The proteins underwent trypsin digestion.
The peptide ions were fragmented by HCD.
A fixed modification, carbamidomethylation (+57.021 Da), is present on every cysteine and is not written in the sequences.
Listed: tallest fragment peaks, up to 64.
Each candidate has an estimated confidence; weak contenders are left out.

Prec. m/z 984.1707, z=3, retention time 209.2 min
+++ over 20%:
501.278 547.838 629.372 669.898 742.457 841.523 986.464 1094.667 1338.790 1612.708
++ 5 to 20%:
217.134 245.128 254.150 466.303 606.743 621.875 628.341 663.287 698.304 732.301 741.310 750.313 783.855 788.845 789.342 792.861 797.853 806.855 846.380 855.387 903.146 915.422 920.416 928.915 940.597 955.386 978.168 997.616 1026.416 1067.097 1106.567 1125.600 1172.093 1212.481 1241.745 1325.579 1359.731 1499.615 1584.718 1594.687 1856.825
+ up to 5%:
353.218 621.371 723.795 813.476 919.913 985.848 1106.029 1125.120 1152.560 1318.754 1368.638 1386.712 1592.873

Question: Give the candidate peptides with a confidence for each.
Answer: EDSENKDHAGEISSLPFPGVVLKPAASR
Probability: 0.99

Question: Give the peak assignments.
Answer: [(245.128, "y2-NH3"), (254.150, "int(PGV)"), (353.218, "int(PGVV)"), (466.303, "int(PGVVL)"), (501.278, "y5"), (547.838, "y11 2+"), (606.743, "b11 2+"), (621.371, "y12 2+"), (621.875, "y12 2+ M+1"), (629.372, "y6"), (663.287, "b12 2+"), (669.898, "y13 2+"), (741.310, "b14-H2O 2+"), (742.457, "y7"), (750.313, "b14 2+"), (797.853, "b15-H2O 2+"), (806.855, "b15 2+"), (813.476, "y16 2+"), (841.523, "y8"), (846.380, "b16-H2O 2+"), (855.387, "b16 2+"), (919.913, "b17-H2O 2+"), (920.416, "b17-NH3 2+"), (928.915, "b17 2+"), (940.597, "y9"), (955.386, "b8"), (978.168, "precursor-H2O 3+"), (997.616, "y10"), (1026.416, "b9"), (1067.097, "y21 2+"), (1094.667, "y11"), (1152.560, "b22-H2O 2+"), (1212.481, "b11"), (1241.745, "y12"), (1325.579, "b12"), (1338.790, "y13"), (1499.615, "b14"), (1584.718, "a15"), (1594.687, "b15-H2O"), (1612.708, "b15"), (1856.825, "b17")]

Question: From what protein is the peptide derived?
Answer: FYN-binding protein 1 (FYB1, O15117), residues 243 to 270.

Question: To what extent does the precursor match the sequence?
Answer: The theoretical value, m/z 984.1683, yields a relative error of +2.4 ppm.

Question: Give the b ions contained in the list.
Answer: b8, b9, b11, b12, b14, b15, b16 and b17.